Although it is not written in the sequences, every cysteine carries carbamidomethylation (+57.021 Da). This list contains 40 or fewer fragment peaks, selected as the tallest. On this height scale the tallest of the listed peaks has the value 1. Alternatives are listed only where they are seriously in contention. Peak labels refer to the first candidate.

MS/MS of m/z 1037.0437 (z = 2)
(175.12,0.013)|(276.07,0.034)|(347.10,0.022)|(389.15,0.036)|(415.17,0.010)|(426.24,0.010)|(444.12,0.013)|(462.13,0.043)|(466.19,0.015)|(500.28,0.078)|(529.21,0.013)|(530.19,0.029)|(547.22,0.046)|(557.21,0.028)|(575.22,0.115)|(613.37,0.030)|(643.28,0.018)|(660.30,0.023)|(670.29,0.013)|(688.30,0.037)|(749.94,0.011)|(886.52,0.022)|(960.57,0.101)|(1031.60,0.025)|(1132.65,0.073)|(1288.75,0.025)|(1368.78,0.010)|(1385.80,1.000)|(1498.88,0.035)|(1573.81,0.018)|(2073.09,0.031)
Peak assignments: y1 = 175.12, y4 = 500.28, y5 = 613.37, y8 = 960.57, y9 = 1031.60, y10 = 1132.65, y12 = 1288.75, y13 = 1385.80, y14 = 1498.88, y14^2 = 749.94, b3 = 347.10, b4 = 462.13, b5 = 575.22, b6 = 688.30, b15 = 1573.81, y13-17 = 1368.78, b4-18 = 444.12, b5-18 = 557.21, b6-18 = 670.29, a5 = 547.22, a6 = 660.30, precursor = 2073.09, internal-CD = 276.07, internal-CDL = 389.15, internal-PGVTA = 426.24
Leading candidate: GECDLIPGVTAPHIIPVER
Match probability: 0.99
Other possibilities: none close
Modifications: only the fixed ones; Formula: C91H149N25O28S; Calculated mass: 2072.0725 Da; Share of listed intensity explained: 95%; Bonds covered: 11 of 18; Precursor neutral mass: 2072.073 Da

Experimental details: The sample originates from Enterobacter cloacae. Sample conditions: strain: ATCC 23355; material: cell lysate; extract: streptavidin enrichment of click-labelled proteins. Protease: trypsin. Note that the instrument was Q Exactive Plus. Where isotope peaks gave a fragment's charge, it was converted to its singly charged m/z.